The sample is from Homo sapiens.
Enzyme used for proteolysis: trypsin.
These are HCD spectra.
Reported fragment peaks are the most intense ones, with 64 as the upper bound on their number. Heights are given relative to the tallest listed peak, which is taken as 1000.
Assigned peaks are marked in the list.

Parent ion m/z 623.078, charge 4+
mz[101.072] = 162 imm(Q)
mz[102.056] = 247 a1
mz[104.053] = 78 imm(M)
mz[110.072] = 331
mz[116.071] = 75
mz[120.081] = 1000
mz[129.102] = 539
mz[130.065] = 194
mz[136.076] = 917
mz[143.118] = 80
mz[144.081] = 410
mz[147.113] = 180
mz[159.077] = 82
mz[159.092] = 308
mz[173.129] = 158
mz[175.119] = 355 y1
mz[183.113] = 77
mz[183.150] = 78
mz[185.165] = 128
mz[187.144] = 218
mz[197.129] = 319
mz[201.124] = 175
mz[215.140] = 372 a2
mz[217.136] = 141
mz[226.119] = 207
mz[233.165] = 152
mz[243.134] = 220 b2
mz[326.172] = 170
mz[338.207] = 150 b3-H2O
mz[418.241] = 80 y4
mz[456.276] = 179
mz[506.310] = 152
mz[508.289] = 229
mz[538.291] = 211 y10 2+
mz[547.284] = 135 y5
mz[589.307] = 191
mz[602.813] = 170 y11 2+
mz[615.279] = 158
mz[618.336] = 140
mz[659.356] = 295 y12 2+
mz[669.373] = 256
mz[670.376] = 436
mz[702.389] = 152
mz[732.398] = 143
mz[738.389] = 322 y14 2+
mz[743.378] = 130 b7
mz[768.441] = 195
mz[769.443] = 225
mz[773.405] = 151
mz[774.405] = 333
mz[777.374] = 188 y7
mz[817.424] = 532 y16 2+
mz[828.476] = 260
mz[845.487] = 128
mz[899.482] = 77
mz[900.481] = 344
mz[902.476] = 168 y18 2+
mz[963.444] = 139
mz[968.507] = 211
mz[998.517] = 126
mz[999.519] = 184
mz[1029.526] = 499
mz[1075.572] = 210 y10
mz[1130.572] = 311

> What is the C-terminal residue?
Arginine [R].

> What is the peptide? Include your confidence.
ELLMAQGLSASALEGLKTEEGSVR
Reliability: 99%
Next best: -
Further peaks fit a co-eluting peptide: ITEMVYAIFR [z=2] - y4 506.310, y5 669.373, y6 768.441, y7 899.482